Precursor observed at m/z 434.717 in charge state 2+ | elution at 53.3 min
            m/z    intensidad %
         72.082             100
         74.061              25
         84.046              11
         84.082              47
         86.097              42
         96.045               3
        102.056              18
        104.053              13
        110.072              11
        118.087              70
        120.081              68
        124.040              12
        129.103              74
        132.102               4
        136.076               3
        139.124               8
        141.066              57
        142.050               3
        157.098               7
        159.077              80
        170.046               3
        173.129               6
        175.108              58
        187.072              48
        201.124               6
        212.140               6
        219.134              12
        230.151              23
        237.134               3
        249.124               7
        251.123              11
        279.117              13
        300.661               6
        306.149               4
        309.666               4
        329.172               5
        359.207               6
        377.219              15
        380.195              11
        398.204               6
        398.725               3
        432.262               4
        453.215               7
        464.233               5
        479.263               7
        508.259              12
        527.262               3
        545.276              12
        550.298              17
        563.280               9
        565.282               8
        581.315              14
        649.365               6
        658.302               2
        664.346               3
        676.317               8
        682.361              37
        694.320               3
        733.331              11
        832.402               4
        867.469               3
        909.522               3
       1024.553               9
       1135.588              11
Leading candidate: GETKFMGV (0.99)
Calculated monoisotopic mass: 867.4160 Da | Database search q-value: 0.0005 | Taxon: Homo sapiens
Peaks accounted for:
72.082,immonium V
74.061,immonium T
84.046,immonium E-18
84.082,immonium K-17
102.056,immonium E
104.053,immonium M
118.087,y1
120.081,immonium F
157.098,y2-18
159.077,a2
175.108,y2
187.072,b2
212.140,internal TK-18
230.151,internal TK
251.123,internal FM-28
279.117,internal FM
306.149,y3
359.207,internal TKF-18
377.219,internal TKF
398.204,b4-18
453.215,y4
464.233,internal KFMG
508.259,internal TKFM
545.276,b5-18
563.280,b5
581.315,y5
664.346,y6-18
676.317,b6-18
682.361,y6
694.320,b6
733.331,b7-18

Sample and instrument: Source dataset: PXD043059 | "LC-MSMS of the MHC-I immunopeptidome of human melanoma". The analysed material came from Homo sapiens. Sample details: extract: MHC class I immunoprecipitated peptides. The workflow contained no protease digestion step. The peptides were measured on orbitrap.